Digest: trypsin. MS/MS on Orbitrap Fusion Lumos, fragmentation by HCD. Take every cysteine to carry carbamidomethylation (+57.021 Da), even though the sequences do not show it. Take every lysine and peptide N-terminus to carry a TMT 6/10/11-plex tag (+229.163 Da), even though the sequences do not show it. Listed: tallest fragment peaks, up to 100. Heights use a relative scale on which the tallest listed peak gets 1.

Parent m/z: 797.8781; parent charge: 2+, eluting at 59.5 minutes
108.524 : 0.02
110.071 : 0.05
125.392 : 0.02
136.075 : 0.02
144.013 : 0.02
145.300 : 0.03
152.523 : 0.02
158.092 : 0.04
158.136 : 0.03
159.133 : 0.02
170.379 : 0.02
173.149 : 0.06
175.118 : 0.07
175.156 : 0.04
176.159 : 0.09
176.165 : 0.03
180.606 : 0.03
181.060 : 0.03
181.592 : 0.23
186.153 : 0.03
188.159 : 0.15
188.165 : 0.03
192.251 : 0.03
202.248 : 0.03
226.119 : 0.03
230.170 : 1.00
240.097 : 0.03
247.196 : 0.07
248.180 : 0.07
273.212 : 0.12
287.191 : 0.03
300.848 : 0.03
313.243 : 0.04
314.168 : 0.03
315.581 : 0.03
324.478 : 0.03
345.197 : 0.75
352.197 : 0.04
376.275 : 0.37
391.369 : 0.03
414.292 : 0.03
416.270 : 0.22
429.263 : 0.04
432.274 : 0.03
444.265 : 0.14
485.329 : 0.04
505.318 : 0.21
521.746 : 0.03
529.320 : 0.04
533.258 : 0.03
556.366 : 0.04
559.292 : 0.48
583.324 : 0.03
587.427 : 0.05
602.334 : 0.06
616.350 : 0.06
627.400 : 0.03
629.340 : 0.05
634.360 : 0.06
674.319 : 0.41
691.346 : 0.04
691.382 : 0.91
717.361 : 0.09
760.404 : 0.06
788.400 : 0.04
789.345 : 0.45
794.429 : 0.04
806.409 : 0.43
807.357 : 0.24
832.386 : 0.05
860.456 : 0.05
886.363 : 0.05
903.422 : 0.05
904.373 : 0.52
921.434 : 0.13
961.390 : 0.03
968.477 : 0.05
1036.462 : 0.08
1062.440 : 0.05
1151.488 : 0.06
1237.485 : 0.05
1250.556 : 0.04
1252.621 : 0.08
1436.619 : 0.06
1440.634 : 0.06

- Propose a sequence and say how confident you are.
  DVDDDDGEEK (99%)

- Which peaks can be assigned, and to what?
  376.275 y1 | 505.318 y2 | 634.360 y3 | 691.382 y4 | 806.409 y5 | 921.434 y6 | 1036.462 y7 | 1151.488 y8 | 1250.556 y9 | 345.197 b1 | 444.265 b2 | 559.292 b3 | 674.319 b4 | 789.345 b5 | 904.373 b6 | 961.390 b7 | 616.350 y3-H2O | 788.400 y5-H2O | 903.422 y6-H2O | 886.363 b6-H2O | 416.270 a2 | 230.170 whole tag

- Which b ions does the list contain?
  b1, b2, b3, b4, b5, b6 and b7.